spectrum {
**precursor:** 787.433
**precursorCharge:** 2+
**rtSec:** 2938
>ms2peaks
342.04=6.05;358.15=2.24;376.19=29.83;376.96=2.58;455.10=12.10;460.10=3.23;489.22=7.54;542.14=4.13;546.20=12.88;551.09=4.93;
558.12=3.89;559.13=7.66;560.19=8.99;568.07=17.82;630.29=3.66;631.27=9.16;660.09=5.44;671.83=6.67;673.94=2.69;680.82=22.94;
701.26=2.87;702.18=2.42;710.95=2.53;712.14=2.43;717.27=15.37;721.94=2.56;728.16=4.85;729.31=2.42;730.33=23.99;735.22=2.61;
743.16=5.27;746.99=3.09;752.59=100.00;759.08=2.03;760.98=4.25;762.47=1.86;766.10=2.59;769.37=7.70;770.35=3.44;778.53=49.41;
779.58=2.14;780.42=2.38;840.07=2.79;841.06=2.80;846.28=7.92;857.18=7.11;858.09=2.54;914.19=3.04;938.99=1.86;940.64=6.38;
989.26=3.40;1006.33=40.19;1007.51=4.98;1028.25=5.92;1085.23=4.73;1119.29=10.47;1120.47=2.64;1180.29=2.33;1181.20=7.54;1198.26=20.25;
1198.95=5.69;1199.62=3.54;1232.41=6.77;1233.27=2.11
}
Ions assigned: 778.53 [precursor-H2O^2+], 1006.33 [y7], 376.19 [y1], 730.33 [y11^2+], 680.82 [y10^2+], 1198.26 [b11], 568.07 [b5], 717.27 [y5], 546.20 [y3], 455.10 [b4], 1119.29 [y8], 560.19 [y8^2+], 846.28 [y6], 489.22 [y2], 857.18 [b7], 1232.41 [y9], 342.04 [b3], 1028.25 [b9], 660.09 [y4], 1007.51 [y7 isotope], 551.09 [b5-NH3], 728.16 [b6], 1085.23 [b10], 989.26 [y7-NH3], 914.19 [b8], 1120.47 [y8 isotope], 858.09 [b7 isotope], 729.31 [b6 isotope], 358.15 [y1-H2O], 1233.27 [y9 isotope]
Candidate sequences:
* NVQLIC[+57.0215]EGNGLK[+229.1629] | secure, 99%
Theoretical neutral mass: 1572.8497 Da
Backbone bonds with an ion: 11 of 11
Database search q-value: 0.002
From protein: Kinesin-associated protein 3 (Kifap3, P70188)
Measured neutral mass: 1572.851 Da
Stretches of unproven order: none

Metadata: The sample comes from Mus musculus. Digest: trypsin. Peptides were fragmented with CID. MS2 resolution: low (0.5 m/z tolerance).